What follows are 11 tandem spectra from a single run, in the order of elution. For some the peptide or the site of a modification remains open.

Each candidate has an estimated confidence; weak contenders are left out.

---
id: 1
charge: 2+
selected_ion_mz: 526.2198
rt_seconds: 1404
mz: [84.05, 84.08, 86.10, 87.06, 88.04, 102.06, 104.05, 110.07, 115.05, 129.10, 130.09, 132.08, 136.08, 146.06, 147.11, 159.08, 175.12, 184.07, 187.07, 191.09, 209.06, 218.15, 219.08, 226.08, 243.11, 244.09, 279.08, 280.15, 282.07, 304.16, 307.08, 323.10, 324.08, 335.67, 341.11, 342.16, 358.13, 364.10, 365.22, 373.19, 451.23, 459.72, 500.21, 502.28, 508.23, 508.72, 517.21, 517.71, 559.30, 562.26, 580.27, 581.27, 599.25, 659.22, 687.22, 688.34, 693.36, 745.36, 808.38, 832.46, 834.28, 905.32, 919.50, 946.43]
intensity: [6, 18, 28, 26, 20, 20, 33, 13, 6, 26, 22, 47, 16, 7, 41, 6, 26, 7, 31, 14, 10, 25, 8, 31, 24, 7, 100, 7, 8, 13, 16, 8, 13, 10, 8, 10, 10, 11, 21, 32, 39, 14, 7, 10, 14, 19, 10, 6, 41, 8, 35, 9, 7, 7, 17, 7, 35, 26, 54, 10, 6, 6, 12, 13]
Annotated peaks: [(84.05, "imm E-H2O"), (84.08, "imm K-NH3"), (102.06, "imm E"), (110.07, "imm H"), (129.10, "y(1)-H2O"), (130.09, "y(1)-NH3"), (136.08, "imm Y"), (147.11, "y(1)"), (218.15, "y(2)"), (226.08, "int GEG-H2O"), (244.09, "int GEG"), (279.08, "a(2)"), (280.15, "y(5)^2"), (307.08, "b(2)"), (335.67, "y(6)-H2O^2"), (342.16, "int GHF"), (364.10, "b(3)"), (365.22, "y(3)"), (373.19, "y(7)^2"), (502.28, "y(4)"), (559.30, "y(5)"), (659.22, "a(6)"), (687.22, "b(6)"), (688.34, "y(6)"), (745.36, "y(7)"), (834.28, "b(7)"), (905.32, "b(8)")]
Peptide: C(+39.99)YGEGHFAK
Est. probability: 0.75
Alternatives: anything else (confidence 0.25)

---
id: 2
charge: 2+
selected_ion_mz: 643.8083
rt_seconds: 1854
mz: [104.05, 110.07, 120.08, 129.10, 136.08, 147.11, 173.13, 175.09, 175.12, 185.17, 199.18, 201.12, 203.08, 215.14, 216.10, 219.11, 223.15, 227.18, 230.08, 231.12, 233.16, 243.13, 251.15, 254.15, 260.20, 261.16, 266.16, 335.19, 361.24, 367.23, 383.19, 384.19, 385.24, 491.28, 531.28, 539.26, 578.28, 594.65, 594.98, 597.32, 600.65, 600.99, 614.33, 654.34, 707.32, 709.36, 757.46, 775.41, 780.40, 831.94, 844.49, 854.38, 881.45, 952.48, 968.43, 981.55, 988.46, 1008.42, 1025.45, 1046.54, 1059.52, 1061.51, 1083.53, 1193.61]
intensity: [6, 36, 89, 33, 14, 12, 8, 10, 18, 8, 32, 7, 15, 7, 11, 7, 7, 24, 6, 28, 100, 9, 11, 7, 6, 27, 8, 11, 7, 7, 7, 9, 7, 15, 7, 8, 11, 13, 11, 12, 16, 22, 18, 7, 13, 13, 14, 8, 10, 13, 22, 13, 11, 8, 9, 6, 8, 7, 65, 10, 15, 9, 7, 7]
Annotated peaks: [(120.08, "imm F"), (129.10, "y(1)-H2O"), (147.11, "y(1)"), (233.16, "a(2)"), (261.16, "b(2)"), (335.19, "y(3)"), (578.28, "y(5)"), (707.32, "y(6)"), (854.38, "y(7)"), (968.43, "y(8)"), (1008.42, "y(9)-NH3"), (1025.45, "y(9)")]
Peptide: FLGNFENESTK at M+1
Est. probability: 0.99
Alternatives: nothing close

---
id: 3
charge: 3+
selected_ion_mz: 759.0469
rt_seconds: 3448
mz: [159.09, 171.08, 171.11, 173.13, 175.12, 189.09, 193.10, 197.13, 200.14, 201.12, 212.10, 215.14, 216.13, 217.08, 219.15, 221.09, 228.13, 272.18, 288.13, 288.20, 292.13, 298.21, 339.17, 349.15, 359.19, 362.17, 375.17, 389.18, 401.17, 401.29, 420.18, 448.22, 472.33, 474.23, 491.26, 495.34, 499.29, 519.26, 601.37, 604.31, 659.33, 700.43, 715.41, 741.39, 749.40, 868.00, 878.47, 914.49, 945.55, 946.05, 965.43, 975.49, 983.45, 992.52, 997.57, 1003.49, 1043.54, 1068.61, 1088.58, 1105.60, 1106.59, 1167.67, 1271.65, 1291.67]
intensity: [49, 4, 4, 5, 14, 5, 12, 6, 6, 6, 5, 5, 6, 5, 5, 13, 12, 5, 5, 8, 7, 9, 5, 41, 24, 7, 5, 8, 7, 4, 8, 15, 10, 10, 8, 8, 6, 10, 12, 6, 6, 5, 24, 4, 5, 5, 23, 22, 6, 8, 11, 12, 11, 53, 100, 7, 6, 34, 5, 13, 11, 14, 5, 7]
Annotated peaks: [(159.09, "imm W"), (175.12, "y(1)"), (189.09, "a(2)"), (217.08, "b(2)"), (288.20, "y(2)"), (298.21, "int ALL"), (389.18, "int PYQ"), (401.29, "y(3)"), (601.37, "y(5)"), (715.41, "y(6)"), (878.47, "y(7)"), (965.43, "b(8)-H2O"), (975.49, "y(8)-NH3"), (983.45, "b(8)"), (992.52, "y(8)"), (1088.58, "y(9)-NH3"), (1105.60, "y(9)"), (1291.67, "y(10)")]
Peptide: ESYSKPYQWLNYNEALLR at M+1
Est. probability: 0.99
Alternatives: nothing close

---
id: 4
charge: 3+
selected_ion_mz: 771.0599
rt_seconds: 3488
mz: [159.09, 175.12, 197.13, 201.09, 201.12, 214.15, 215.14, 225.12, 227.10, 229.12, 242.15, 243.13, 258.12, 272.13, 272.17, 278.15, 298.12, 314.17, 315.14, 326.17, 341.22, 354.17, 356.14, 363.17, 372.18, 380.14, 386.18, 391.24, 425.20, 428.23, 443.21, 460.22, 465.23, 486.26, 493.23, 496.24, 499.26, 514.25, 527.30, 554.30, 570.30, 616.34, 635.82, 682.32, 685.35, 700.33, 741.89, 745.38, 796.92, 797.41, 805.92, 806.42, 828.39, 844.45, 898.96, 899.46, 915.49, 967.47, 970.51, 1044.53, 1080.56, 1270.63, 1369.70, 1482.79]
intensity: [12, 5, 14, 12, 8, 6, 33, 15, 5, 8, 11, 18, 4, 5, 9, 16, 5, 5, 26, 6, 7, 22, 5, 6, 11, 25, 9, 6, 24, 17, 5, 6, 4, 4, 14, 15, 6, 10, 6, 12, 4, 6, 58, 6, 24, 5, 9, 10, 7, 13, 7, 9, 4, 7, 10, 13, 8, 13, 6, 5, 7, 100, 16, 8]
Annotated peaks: [(159.09, "imm W"), (175.12, "y(1)"), (197.13, "int VP"), (201.09, "int EA"), (201.12, "int VE-CO"), (214.15, "int QI-CO"), (215.14, "a(2)"), (225.12, "b(2)-H2O"), (227.10, "int PE"), (229.12, "int VE"), (242.15, "int QI"), (243.13, "b(2)"), (272.13, "int EAA"), (272.17, "y(2)"), (314.17, "int LEA"), (315.14, "int WQ"), (326.17, "int VPE"), (341.22, "int QIV"), (354.17, "b(3)-H2O"), (356.14, "int PEE"), (372.18, "b(3)"), (386.18, "int AWQ"), (425.20, "b(4)-H2O"), (428.23, "int WQI"), (443.21, "b(4)"), (486.26, "a(5)"), (496.24, "b(5)-H2O"), (514.25, "b(5)"), (616.34, "y(5)"), (635.82, "y(11)^2"), (682.32, "b(6)-H2O"), (685.35, "y(12)^2"), (700.33, "b(6)"), (741.89, "y(13)^2"), (745.38, "y(6)"), (796.92, "y(14)-H2O^2"), (797.41, "y(14)-NH3^2"), (805.92, "y(14)^2"), (806.42, "y(14)^2+i"), (828.39, "b(7)"), (844.45, "y(7)"), (898.96, "y(15)^2"), (899.46, "y(15)^2+i"), (915.49, "y(8)"), (1044.53, "y(9)"), (1270.63, "y(11)"), (1369.70, "y(12)"), (1482.79, "y(13)")]
Peptide: ELEAAWQIVPEEAVEESKPR at M+1
Est. probability: 0.99
Alternatives: nothing close

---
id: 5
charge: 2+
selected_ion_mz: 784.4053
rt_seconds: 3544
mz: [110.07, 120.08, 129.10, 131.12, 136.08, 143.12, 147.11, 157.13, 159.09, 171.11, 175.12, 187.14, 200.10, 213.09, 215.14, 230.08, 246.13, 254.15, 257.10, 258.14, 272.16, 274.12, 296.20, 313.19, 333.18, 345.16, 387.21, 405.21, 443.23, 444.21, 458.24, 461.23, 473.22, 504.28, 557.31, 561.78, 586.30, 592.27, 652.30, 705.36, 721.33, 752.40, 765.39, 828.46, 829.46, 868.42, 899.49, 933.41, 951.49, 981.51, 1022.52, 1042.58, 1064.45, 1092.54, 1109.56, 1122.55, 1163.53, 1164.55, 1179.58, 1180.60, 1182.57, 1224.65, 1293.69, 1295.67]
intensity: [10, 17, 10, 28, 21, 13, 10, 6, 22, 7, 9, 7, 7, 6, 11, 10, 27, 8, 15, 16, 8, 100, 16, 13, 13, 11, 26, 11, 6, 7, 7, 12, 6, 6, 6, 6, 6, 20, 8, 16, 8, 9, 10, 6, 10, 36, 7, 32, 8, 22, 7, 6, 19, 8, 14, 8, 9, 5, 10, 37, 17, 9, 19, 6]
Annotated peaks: [(129.10, "y(1)-H2O"), (136.08, "imm Y"), (147.11, "y(1)"), (200.10, "int AQ"), (246.13, "a(2)"), (258.14, "y(2)-H2O"), (274.12, "b(2)"), (313.19, "int IAQ"), (333.18, "y(3)"), (345.16, "int C(+57.02)IA"), (387.21, "b(3)"), (405.21, "int QIY"), (443.23, "y(4)-H2O"), (444.21, "y(4)-NH3"), (458.24, "b(4)"), (461.23, "y(4)"), (473.22, "int C(+57.02)IAQ"), (586.30, "b(5)"), (592.27, "y(5)"), (705.36, "y(6)"), (868.42, "y(7)"), (981.51, "y(8)"), (1092.54, "y(9)-NH3"), (1109.56, "y(9)"), (1180.60, "y(10)"), (1293.69, "y(11)")]
Peptide: LC(+57.02)IAQIYLMQGEK at M+1
Est. probability: 0.99
Alternatives: nothing close

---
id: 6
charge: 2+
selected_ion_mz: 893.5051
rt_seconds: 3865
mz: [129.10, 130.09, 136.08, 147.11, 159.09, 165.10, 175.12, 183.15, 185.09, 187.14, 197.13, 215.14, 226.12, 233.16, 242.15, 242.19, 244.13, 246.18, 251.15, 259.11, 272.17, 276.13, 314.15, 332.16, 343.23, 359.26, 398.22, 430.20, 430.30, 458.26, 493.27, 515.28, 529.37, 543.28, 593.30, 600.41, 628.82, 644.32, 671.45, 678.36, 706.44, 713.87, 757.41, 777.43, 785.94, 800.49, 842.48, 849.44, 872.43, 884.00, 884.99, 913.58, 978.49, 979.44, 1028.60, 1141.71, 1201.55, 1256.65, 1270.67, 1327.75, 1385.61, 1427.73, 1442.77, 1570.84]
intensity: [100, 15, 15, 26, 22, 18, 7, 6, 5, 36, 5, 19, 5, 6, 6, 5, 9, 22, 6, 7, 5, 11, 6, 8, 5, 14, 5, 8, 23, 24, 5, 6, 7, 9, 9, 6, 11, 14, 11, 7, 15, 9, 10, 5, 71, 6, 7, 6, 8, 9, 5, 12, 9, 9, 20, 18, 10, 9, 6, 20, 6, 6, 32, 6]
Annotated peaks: [(129.10, "y(1)-H2O"), (130.09, "y(1)-NH3"), (147.11, "y(1)"), (187.14, "a(2)"), (197.13, "b(2)-H2O"), (215.14, "b(2)"), (242.15, "int AAV"), (242.19, "int LK"), (244.13, "int KD"), (246.18, "y(2)"), (343.23, "b(3)"), (359.26, "y(3)"), (430.30, "y(4)"), (458.26, "b(4)"), (515.28, "b(5)"), (529.37, "y(5)"), (593.30, "b(11)^2"), (600.41, "y(6)"), (628.82, "b(12)^2"), (644.32, "b(6)"), (671.45, "y(7)"), (678.36, "b(13)^2"), (713.87, "b(14)^2"), (757.41, "b(7)"), (777.43, "y(15)-NH3^2"), (785.94, "y(15)^2"), (800.49, "y(8)"), (842.48, "y(16)^2"), (872.43, "b(8)"), (884.00, "prec-H2O^2"), (913.58, "y(9)"), (1028.60, "y(10)"), (1256.65, "b(12)"), (1327.75, "y(13)"), (1442.77, "y(14)")]
Peptide: TLKDGELDLEAAVALVK at M+1
Est. probability: 0.99
Alternatives: nothing close

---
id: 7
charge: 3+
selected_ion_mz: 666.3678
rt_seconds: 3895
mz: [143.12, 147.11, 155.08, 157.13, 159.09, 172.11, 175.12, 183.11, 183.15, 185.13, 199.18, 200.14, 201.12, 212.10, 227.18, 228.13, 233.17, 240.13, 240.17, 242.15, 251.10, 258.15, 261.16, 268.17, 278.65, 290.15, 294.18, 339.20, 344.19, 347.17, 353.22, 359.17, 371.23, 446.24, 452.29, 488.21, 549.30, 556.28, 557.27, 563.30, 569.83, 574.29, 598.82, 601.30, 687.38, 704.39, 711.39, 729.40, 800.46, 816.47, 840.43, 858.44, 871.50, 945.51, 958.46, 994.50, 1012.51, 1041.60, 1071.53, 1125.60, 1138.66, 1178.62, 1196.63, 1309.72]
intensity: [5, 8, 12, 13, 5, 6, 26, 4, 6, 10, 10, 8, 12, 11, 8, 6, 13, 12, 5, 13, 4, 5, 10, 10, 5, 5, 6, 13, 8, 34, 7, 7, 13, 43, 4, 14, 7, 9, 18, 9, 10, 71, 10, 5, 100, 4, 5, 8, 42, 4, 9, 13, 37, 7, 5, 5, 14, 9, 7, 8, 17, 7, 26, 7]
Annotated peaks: [(155.08, "int PG"), (157.13, "int LA-CO"), (175.12, "y(1)"), (185.13, "int LA"), (199.18, "int IL-CO"), (200.14, "int QV-CO"), (212.10, "int PN"), (227.18, "int IL"), (228.13, "int QV"), (240.13, "b(2)-H2O"), (242.15, "int LQ"), (258.15, "b(2)"), (268.17, "int PGL"), (278.65, "y(5)-H2O^2"), (290.15, "y(2)"), (339.20, "int PGLA"), (344.19, "y(6)^2"), (347.17, "y(3)"), (353.22, "b(3)-H2O"), (359.17, "int PNF"), (371.23, "b(3)"), (446.24, "y(4)"), (452.29, "int PGLAI"), (488.21, "int PNFE"), (556.28, "y(5)-H2O"), (557.27, "y(5)-NH3"), (563.30, "b(10)^2"), (569.83, "y(11)^2"), (574.29, "y(5)"), (598.82, "b(11)^2"), (687.38, "y(6)"), (711.39, "b(6)-H2O"), (729.40, "b(6)"), (800.46, "y(7)"), (816.47, "b(15)-H2O^2"), (840.43, "b(7)-H2O"), (858.44, "b(7)"), (871.50, "y(8)"), (994.50, "b(9)-H2O"), (1012.51, "b(9)"), (1041.60, "y(10)"), (1125.60, "b(10)"), (1138.66, "y(11)"), (1178.62, "b(11)-H2O"), (1196.63, "b(11)"), (1309.72, "b(12)")]
Peptide: EKLPNFEPGLAILQVGDR at M+1
Est. probability: 0.99
Alternatives: nothing close

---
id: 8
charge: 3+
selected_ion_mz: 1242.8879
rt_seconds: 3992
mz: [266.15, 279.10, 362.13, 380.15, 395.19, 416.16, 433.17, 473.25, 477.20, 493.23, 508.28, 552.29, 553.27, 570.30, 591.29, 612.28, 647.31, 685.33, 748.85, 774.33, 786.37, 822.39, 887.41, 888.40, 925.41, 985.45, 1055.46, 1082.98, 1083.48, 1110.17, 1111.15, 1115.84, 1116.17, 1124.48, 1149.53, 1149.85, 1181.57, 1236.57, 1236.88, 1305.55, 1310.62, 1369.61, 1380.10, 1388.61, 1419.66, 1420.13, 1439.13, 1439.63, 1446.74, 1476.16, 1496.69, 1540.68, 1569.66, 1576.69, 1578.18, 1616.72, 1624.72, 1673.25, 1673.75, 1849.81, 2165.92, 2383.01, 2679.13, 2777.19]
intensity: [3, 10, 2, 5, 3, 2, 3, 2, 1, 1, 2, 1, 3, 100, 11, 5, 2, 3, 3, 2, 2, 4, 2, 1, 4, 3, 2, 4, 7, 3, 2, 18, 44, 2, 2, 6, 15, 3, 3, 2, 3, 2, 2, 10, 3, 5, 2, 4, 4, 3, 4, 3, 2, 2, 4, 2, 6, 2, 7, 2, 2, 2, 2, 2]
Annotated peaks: [(266.15, "int PPA"), (279.10, "b(2)"), (362.13, "b(3)-H2O"), (380.15, "b(3)"), (395.19, "int PPAE"), (416.16, "int YHD"), (473.25, "y(4)"), (477.20, "b(4)"), (493.23, "y(8)^2"), (508.28, "int PPAEL"), (552.29, "y(5)-H2O"), (553.27, "y(5)-NH3"), (570.30, "y(5)"), (591.29, "y(10)^2"), (612.28, "int PVYHD"), (685.33, "y(6)"), (748.85, "y(12)^2"), (774.33, "b(7)"), (822.39, "y(7)"), (887.41, "b(8)"), (985.45, "y(8)"), (1055.46, "y(17)^2"), (1115.84, "y(28)^3"), (1116.17, "y(28)^3+i"), (1149.53, "y(29)^3"), (1149.85, "y(29)^3+i"), (1181.57, "y(10)"), (1310.62, "y(11)"), (1476.16, "y(24)^2"), (1496.69, "y(12)"), (1540.68, "y(25)^2"), (1569.66, "b(26)-NH3^2"), (1578.18, "b(26)^2"), (1624.72, "y(27)^2"), (1673.25, "y(28)^2"), (1673.75, "y(28)^2+i")]
Peptide: YDTPPAELTQNTFHGMFYDWEPVYHDPPSNR at M+2
Est. probability: 0.98
Alternatives: nothing close

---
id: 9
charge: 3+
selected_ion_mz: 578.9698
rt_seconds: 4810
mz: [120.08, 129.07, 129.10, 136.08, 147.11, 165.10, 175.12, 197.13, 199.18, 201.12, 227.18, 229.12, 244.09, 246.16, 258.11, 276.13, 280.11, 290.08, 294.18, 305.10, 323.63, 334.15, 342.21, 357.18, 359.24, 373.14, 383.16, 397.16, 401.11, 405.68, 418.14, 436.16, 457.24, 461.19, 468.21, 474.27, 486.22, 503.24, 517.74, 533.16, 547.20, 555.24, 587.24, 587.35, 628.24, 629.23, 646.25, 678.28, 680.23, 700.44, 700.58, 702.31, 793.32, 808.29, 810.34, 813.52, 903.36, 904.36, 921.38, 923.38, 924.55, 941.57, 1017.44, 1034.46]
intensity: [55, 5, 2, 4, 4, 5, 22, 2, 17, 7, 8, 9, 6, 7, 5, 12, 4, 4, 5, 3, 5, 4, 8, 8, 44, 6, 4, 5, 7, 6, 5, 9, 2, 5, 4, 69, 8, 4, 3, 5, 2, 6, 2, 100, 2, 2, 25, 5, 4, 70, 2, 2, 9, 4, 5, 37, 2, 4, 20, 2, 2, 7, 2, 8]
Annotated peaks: [(120.08, "imm F"), (175.12, "y(1)"), (199.18, "int LL-CO"), (201.12, "a(2)"), (227.18, "int LL"), (229.12, "b(2)"), (244.09, "int DQ"), (246.16, "y(2)"), (258.11, "int QE"), (276.13, "int FQ"), (290.08, "int EC(+57.02)"), (294.18, "y(5)^2"), (342.21, "y(6)-NH3^2"), (357.18, "b(3)"), (359.24, "y(3)"), (373.14, "int DQE"), (418.14, "int QEC(+57.02)"), (436.16, "int C(+57.02)FQ"), (457.24, "y(4)-NH3"), (468.21, "b(4)-H2O"), (474.27, "y(4)"), (486.22, "b(4)"), (533.16, "int DQEC(+57.02)"), (587.35, "y(5)"), (628.24, "b(5)-H2O"), (629.23, "b(5)-NH3"), (646.25, "b(5)"), (700.44, "y(6)"), (793.32, "b(6)"), (813.52, "y(7)"), (903.36, "b(7)-H2O"), (904.36, "b(7)-NH3"), (921.38, "b(7)"), (924.55, "y(8)-NH3"), (941.57, "y(8)"), (1017.44, "b(8)-NH3"), (1034.46, "b(8)")]
Peptide: IDQEC(+57.02)FQLLIDLAR at M+1
Est. probability: 0.99
Alternatives: nothing close

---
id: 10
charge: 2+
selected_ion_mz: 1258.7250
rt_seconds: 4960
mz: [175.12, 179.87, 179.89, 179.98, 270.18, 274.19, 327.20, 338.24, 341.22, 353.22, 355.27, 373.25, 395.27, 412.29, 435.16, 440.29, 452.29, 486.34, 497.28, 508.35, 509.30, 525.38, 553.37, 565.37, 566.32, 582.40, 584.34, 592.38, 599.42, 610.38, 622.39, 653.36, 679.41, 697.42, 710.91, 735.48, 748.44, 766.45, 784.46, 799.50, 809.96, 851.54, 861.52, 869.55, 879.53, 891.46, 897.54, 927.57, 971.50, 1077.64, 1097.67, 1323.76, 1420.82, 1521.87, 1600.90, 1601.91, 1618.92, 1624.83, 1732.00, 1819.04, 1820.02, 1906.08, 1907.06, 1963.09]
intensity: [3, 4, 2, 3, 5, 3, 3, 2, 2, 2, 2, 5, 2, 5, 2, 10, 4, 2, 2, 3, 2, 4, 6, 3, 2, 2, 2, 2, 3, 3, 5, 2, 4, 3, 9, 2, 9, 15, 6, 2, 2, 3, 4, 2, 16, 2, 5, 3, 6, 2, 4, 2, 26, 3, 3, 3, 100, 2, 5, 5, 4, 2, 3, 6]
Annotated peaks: [(175.12, "y(1)"), (270.18, "b(3)"), (274.19, "y(2)"), (327.20, "int GVLG"), (341.22, "int LGLG"), (373.25, "y(3)"), (412.29, "a(5)"), (440.29, "b(5)"), (486.34, "y(4)"), (525.38, "a(6)"), (553.37, "b(6)"), (582.40, "y(5)-NH3"), (592.38, "b(7)-H2O"), (599.42, "y(5)"), (679.41, "b(8)-H2O"), (697.42, "b(8)"), (710.91, "y(13)^2"), (766.45, "b(9)-H2O"), (784.46, "b(9)"), (799.50, "y(7)"), (809.96, "y(15)^2"), (869.55, "a(10)"), (879.53, "b(10)-H2O"), (897.54, "b(10)"), (927.57, "y(8)"), (1077.64, "b(12)-H2O"), (1097.67, "y(10)"), (1323.76, "y(12)"), (1420.82, "y(13)"), (1521.87, "y(14)"), (1600.90, "y(15)-H2O"), (1601.91, "y(15)-H2O+i"), (1618.92, "y(15)"), (1732.00, "y(16)"), (1819.04, "y(17)"), (1906.08, "y(18)"), (1963.09, "y(19)")]
Peptide: IGVLGLGSSIPTPPEGIQAELIVVR at M+1
Est. probability: 0.99
Alternatives: nothing close

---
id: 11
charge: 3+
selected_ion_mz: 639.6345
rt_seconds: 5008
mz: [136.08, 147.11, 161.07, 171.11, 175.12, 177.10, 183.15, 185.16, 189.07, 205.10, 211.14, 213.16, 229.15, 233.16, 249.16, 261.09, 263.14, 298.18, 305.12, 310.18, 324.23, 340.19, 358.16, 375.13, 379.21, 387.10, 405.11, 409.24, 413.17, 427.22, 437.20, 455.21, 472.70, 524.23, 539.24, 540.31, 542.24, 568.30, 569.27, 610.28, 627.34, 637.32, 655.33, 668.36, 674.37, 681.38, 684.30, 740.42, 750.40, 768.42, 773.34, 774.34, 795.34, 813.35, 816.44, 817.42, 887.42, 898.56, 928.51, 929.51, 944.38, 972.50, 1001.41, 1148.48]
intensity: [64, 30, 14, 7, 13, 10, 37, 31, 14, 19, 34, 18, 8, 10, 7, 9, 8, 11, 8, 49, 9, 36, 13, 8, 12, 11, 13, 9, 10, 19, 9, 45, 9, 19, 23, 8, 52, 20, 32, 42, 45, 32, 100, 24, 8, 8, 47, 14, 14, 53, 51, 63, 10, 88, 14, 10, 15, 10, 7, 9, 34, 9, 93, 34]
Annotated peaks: [(136.08, "imm Y"), (147.11, "y(1)"), (161.07, "int GM-CO"), (177.10, "int FG-CO"), (183.15, "int PL-CO"), (189.07, "int GM"), (205.10, "int FG"), (211.14, "int PL"), (261.09, "int ME"), (263.14, "int VY"), (298.18, "b(3)"), (310.18, "y(2)"), (340.19, "int PLE"), (358.16, "int LED"), (375.13, "int DC(+57.02)V"), (387.10, "int EDC(+57.02)-H2O"), (405.11, "int EDC(+57.02)"), (409.24, "y(3)"), (427.22, "b(4)"), (455.21, "int PLED"), (472.70, "y(7)^2"), (524.23, "b(5)-H2O"), (542.24, "b(5)"), (568.30, "int PLEDL"), (569.27, "y(4)"), (627.34, "a(6)"), (637.32, "b(6)-H2O"), (655.33, "b(6)"), (681.38, "int PLEDLI"), (684.30, "y(5)"), (740.42, "a(7)"), (750.40, "b(7)-H2O"), (768.42, "b(7)"), (795.34, "y(6)-H2O"), (813.35, "y(6)"), (944.38, "y(7)"), (972.50, "b(9)"), (1001.41, "y(8)"), (1148.48, "y(9)")]
Peptide: SPLEDLIFGMEDC(+57.02)VYK at M+1
Est. probability: 0.99
Alternatives: nothing close

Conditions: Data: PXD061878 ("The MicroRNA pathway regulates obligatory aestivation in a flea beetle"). The sample analysed here came from Psylliodes chrysocephalus. Sample details: material: whole body, adult females (pool of 4). Protease for the digest: trypsin. Instrument = Q Exactive; fragmentation = HCD.